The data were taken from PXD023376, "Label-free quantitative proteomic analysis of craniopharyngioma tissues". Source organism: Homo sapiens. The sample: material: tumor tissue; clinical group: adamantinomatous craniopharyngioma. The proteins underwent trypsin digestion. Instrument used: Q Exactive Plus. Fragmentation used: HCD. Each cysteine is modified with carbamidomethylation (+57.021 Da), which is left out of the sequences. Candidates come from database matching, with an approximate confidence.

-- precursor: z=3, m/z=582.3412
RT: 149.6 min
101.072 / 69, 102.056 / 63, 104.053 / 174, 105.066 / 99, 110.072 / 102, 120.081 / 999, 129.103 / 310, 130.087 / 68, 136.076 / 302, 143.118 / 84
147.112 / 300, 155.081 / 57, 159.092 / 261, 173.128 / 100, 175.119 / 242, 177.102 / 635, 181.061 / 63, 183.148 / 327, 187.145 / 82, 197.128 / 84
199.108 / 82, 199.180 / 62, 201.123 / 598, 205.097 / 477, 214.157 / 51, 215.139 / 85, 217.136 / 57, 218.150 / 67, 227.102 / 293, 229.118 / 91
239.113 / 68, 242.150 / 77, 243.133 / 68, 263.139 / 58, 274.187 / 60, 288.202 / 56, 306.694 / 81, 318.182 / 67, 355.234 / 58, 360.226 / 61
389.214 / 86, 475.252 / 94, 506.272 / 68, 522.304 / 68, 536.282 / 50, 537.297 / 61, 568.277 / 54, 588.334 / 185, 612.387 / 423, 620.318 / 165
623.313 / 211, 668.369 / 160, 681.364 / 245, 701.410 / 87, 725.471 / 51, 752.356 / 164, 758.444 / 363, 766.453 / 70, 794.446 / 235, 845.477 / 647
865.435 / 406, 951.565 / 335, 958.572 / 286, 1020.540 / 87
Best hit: RPDQALLPELPGLGLR (0.90)
Chemical formula: C78H133N23O22
Error: +1.3 ppm
Intensity explained: 18%
Backbone bonds with an ion: 7 of 15
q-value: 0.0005
Protein match: Agouti-related protein (AGRP, O00253)
Protein positions: 33-48
Species: Homo sapiens
Order taken from the database: R1-A5, P8-E9, P11-G14
Peak assignments: imm(Q) at 101.072 | imm(E) at 102.056 | y1 at 175.119 | y2 at 288.202 | y6++ at 306.694 | b7-NH3++ at 389.214 | b5 at 568.277 | y6 at 612.387 | b6 at 681.364 | y7 at 725.471 | a7 at 766.453 | b7 at 794.446 | y9 at 951.565 | b9 at 1020.540
Likely also present: GFLSGLLDNVK (2+, m/z 581.83): y1 at 147.112 | b2 at 205.097 | b3 at 318.182 | y3 at 360.226 | y4 at 475.252 | y5 at 588.334